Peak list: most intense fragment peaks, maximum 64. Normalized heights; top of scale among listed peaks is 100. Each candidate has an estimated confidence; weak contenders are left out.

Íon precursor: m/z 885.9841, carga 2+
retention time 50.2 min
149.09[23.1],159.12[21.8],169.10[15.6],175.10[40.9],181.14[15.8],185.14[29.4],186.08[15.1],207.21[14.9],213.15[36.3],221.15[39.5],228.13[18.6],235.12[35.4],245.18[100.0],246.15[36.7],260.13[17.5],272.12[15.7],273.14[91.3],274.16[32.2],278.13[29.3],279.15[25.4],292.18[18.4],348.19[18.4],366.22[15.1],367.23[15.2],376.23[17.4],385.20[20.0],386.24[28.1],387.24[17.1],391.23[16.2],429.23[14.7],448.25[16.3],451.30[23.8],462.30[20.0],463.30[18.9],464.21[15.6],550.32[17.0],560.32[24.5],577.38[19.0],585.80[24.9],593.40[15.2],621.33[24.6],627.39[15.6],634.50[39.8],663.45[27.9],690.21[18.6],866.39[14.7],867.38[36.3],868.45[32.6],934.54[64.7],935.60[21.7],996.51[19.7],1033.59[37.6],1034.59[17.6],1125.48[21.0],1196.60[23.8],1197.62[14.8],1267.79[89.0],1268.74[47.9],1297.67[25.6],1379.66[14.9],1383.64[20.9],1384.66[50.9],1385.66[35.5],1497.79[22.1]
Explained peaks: 175.10 [y1], 451.30 [y3], 663.45 [y5], 934.54 [y8], 1033.59 [y9], 585.80 [y10^2+], 1267.79 [y11], 634.50 [y11^2+], 213.15 [b2], 376.23 [b3], 185.14 [a2], 348.19 [a3], 935.60 [y8 13C], 1034.59 [y9 13C], 1268.74 [y11 13C]
Best match: VLYQPHVSALPDIYR (very strong)
Molecular formula: C83H127N21O22 | Theoretical neutral mass: 1769.9465 Da | Error: +4.1 ppm | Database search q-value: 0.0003 | Precursor neutral mass: 1769.954 Da

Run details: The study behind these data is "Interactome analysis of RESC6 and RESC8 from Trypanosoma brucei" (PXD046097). The origin of the sample is Trypanosoma brucei. The protein sample was treated with trypsin for digestion. Fragment spectra were generated by HCD and measured on Orbitrap Fusion Lumos. Fragment masses are of low resolution, good to about 0.5 m/z.